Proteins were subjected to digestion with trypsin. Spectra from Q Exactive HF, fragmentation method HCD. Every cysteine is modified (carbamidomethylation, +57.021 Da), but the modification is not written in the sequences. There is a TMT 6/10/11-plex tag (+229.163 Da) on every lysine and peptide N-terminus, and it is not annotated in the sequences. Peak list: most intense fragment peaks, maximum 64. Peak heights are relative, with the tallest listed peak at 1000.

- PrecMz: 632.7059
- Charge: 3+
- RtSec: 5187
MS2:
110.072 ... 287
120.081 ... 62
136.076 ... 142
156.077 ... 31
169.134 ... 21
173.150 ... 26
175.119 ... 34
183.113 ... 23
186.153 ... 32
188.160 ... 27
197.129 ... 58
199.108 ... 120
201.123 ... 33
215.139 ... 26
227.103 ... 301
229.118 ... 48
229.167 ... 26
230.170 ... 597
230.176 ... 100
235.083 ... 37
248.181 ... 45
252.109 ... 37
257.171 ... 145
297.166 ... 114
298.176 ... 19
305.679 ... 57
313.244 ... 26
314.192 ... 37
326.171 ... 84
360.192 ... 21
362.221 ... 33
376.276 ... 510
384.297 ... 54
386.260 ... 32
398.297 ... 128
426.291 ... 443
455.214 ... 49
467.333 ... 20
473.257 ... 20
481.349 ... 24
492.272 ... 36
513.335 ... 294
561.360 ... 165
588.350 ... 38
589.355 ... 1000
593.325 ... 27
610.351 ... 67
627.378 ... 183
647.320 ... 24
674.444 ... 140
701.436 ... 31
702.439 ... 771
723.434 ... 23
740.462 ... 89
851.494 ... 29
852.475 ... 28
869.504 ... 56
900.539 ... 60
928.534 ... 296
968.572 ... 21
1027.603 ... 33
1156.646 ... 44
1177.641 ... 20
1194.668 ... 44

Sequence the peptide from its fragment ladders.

Charge 3+ and m/z 632.7059 put the neutral mass of the precursor at 1895.096 Da.

y series, C-terminal residue first, counted from water plus a proton (19.018):
y1 376.276: +357.258 = K(+229.16)
y2 513.335: +137.059 = H
y3 627.378: +114.043 = N
y4 740.462: +113.084 = L/I
y5 869.504: +129.042 = E
y6 968.572: +99.068 = V
y8 1194.668: +226.096 = a gap (could be E + P, in either order)
Gap from the last y ion to MH+: 701.44 = a gap (could be D + K(+229.16), after taking off the terminal +229.16, in either order)

b series from the N-terminal end, starting value H+ (1.007):
b2 426.291: +425.284 = a gap (could be P + V, after taking off the terminal +229.16, in either order)
b3 589.355: +163.064 = Y
b4 702.439: +113.084 = L/I
b6 928.534: +226.095 = a gap (could be E + P, in either order)
b7 1027.603: +99.069 = V
b8 1156.646: +129.043 = E

Reading, N- to C-terminus: <gap 425.284>YL<gap 226.095>VELNHK (unresolved stretches are given as masses). L = Leu or Ile.

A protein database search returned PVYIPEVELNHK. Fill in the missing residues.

425.284: [+229.1629]-PV, 425.284 by calculation
226.095: PE, 226.095 by calculation
Its calculated mass is 1895.092 Da, and the precursor gives 1895.096.

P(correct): 0.99
Peak annotations:
- y1, 376.28
- y2, 513.34
- y2(2+), 257.17
- y3, 627.38
- y3(2+), 314.19
- y4, 740.46
- y5, 869.50
- y6, 968.57
- y8, 1194.67
- b2, 426.29
- b3, 589.36
- b4, 702.44
- b6, 928.53
- b7, 1027.60
- b8, 1156.65
- y3-NH3, 610.35
- y3-NH3(2+), 305.68
- y4-NH3, 723.43
- y4-NH3(2+), 362.22
- y5-H2O, 851.49
- y5-NH3, 852.48
- y8-NH3, 1177.64
- a2, 398.30
- a3, 561.36
- a4, 674.44
- a6, 900.54
- internal PE-CO, 199.11
- internal EV-CO, 201.12
- internal PE, 227.10
- internal EV, 229.12
- internal NH, 252.11
- internal PEV, 326.17
- internal PEVE, 455.21
- immonium H, 110.07
- immonium Y, 136.08
- tag ion, 230.17